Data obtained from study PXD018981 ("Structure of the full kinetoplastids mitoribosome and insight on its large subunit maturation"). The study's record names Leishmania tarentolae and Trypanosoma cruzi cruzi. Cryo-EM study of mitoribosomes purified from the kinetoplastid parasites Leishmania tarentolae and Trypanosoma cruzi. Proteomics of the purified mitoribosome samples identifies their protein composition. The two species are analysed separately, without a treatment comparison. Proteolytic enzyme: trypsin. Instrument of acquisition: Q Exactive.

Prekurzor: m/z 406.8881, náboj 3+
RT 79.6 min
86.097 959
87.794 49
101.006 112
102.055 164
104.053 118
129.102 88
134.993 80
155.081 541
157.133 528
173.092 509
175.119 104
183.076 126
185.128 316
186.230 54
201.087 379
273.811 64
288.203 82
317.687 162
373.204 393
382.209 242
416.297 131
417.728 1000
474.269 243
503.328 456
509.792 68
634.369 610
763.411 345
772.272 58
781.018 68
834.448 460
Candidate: EAALAEMSKLR
How sure: very high
Alternative assignments: none
PTMs: none
Molecular formula: C51H91N15O17S
Error: -1.1 ppm
Matched intensity: 87%
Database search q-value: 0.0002
Precursor neutral mass: 1217.642 Da
Annotation:
m/z 417.73: y7²⁺
m/z 86.10: immonium L/I
m/z 634.37: y5
m/z 157.13: int AL-CO
m/z 173.09: a2
m/z 834.45: y7
m/z 503.33: y4
m/z 373.20: y6-H2O²⁺
m/z 201.09: b2
m/z 763.41: y6
m/z 185.13: int AL
m/z 474.27: y8²⁺
m/z 382.21: y6²⁺
m/z 102.06: a1
m/z 317.69: y5²⁺
m/z 416.30: y3
m/z 183.08: b2-H2O
m/z 104.05: immonium M
m/z 175.12: y1
m/z 288.20: y2
m/z 509.79: y9²⁺